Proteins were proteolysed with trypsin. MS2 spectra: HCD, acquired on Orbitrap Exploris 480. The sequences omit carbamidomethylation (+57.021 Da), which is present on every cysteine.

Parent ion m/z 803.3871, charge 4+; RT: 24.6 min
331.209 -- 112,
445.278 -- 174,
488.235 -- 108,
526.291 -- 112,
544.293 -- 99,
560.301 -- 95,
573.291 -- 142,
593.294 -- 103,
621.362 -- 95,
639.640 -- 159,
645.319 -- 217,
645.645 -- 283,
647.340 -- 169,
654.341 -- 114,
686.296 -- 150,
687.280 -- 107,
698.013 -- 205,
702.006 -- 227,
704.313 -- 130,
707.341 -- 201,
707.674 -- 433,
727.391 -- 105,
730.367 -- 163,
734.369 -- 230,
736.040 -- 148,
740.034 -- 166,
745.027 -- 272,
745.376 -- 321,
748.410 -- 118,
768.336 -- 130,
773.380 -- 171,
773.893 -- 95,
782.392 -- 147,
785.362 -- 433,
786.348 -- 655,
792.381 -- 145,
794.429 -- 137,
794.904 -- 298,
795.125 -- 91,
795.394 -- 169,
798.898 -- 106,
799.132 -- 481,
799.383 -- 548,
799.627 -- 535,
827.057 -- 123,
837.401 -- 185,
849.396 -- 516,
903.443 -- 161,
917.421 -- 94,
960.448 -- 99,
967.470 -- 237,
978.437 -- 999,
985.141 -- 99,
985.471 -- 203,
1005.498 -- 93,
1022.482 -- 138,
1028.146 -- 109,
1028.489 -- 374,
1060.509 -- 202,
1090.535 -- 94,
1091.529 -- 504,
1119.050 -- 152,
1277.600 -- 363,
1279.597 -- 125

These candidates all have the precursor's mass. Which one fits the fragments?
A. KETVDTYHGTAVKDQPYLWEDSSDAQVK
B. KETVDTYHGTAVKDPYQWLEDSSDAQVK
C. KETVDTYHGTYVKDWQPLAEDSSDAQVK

The answer is B, KETVDTYHGTAVKDPYQWLEDSSDAQVK.

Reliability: 99%
Peaks accounted for: 445.278 [y4]; 560.301 [y5]; 647.340 [y6]; 734.369 [y7]; 849.396 [y8]; 978.437 [y9]; 1091.529 [y10]; 1277.600 [y11]; 1090.535 [y19²⁺]; 1119.050 [y20²⁺]; 985.141 [y26³⁺]; 1028.146 [y27³⁺]; 573.291 [b5]; 837.401 [b7]; 773.380 [b14²⁺]; 903.443 [b16²⁺]; 967.470 [b17²⁺]; 645.319 [b17³⁺]; 1060.509 [b18²⁺]; 707.341 [b18³⁺]; 745.027 [b19³⁺]; 798.898 [precursor-H2O⁴⁺]; 799.132 [precursor-NH3⁴⁺]; 707.674 [b18³⁺ isotope]; 799.383 [precursor-NH3⁴⁺ isotope]; 799.627 [precursor-NH3⁴⁺ 2nd isotope]; 985.471 [y26³⁺ isotope]; 1028.489 [y27³⁺ isotope]